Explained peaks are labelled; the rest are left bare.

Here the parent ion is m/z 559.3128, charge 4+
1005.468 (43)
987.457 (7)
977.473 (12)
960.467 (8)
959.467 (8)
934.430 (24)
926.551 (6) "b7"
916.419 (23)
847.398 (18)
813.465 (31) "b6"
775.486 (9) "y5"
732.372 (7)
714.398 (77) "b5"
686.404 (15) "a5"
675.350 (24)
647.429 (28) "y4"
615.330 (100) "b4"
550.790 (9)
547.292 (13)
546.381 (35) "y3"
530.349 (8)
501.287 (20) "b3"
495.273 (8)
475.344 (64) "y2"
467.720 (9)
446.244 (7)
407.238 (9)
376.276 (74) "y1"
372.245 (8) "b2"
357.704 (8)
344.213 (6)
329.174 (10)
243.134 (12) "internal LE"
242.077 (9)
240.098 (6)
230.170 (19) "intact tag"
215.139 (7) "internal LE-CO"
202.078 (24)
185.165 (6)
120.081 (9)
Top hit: (tmt)-AAENVVLETSSEQTAVK(tmt)
Confidence: 99%
Mods: a TMT 6/10/11-plex tag on the N-terminus and a TMT 6/10/11-plex tag on K17
Theoretical neutral mass: 2233.2207 Da
Error: +0.6 ppm
Cleavages seen: 11 of 16
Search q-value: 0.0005
Protein: Serine protease (EU348_13895, A0A411DPC0)
Precursor neutral mass: 2233.222 Da
Order not shown by the fragments: A1-A2, E8-E12

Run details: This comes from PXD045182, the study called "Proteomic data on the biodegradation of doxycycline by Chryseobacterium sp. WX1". The specimen is from Chryseobacterium sp. P567. Sample details: strain: WX1; material: cells; time: 24 h; medium: doxycycline degradation medium. Enzymatic digestion was performed using trypsin. MS2 spectra: HCD, acquired on Orbitrap Exploris 480.